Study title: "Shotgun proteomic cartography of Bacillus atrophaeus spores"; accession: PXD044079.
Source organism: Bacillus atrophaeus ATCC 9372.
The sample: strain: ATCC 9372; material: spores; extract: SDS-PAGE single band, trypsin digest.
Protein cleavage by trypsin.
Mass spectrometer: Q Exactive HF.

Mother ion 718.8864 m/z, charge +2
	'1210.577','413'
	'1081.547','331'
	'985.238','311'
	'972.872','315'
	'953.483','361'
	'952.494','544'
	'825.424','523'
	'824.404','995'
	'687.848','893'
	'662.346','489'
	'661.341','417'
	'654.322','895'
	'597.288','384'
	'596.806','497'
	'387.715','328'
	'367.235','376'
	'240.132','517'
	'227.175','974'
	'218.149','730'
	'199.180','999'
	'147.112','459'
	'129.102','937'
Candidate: LLEEKYGKEEAK 99%
Mods: none | Mass error: +1.7 ppm | Protein match: Glucose-6-phosphate isomerase (pgi, A0ABM5M0D8) | Protein's organism: Bacillus atrophaeus
Peak annotations: 147.112 y1; 218.149 y2; 661.341 y6; 824.404 y7; 952.494 y8; 1081.547 y9; 1210.577 y10; 662.346 y11++; 227.175 b2; 129.102 y1-H2O; 596.806 y10-H2O++; 597.288 y10-NH3++; 199.180 a2